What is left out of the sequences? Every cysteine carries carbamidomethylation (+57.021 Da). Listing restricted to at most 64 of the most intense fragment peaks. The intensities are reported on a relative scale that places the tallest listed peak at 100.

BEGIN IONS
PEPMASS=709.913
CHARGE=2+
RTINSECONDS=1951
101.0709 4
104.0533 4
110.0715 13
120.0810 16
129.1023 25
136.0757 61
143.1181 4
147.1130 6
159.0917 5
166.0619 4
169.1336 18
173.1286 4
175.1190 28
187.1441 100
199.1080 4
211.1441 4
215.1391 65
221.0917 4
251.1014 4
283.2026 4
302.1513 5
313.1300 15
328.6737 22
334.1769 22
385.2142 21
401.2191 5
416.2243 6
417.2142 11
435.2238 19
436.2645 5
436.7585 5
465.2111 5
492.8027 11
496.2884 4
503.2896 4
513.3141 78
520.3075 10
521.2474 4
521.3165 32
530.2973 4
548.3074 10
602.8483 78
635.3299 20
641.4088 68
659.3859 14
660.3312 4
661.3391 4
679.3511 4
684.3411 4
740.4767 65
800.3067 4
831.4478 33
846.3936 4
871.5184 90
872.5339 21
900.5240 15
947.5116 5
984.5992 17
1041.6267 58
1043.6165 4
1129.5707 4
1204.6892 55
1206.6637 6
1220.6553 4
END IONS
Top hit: TLYGLMVKPIQR, confident, 99%
Molecular formula: C65H111N17O16S
Calculated monoisotopic mass: 1417.8115 Da
Intensity explained: 74%
Cleavages seen: 9 of 11
Protein's organism: Homo sapiens
Peak annotations:
101.07,immonium Q
104.05,immonium M
136.08,immonium Y
175.12,y1+
187.14,a2+
211.14,int(PI)
215.14,b2+
221.09,int(YG)
302.15,int(GLM)
334.18,int(LYG)
401.22,int(GLMV)
417.21,b4-H2O+
435.22,b4+
436.26,y7++
492.80,y8++
496.29,y4-NH3+
513.31,y4+
521.32,y9++
530.30,b5-H2O+
548.31,b5+
602.85,y10++
641.41,y5+
659.39,y11++
661.34,b6-H2O+
679.35,b6+
740.48,y6+
871.52,y7+
984.60,y8+
1041.63,y9+
1204.69,y10+

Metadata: Sample: Homo sapiens. The sample: run type: fraction series; strain: Hep3B; material: cells; health: hepatocellular carcinoma; method: Q Exactive, data-dependent LC-MS/MS; fraction: fraction 19. Fragmented using HCD.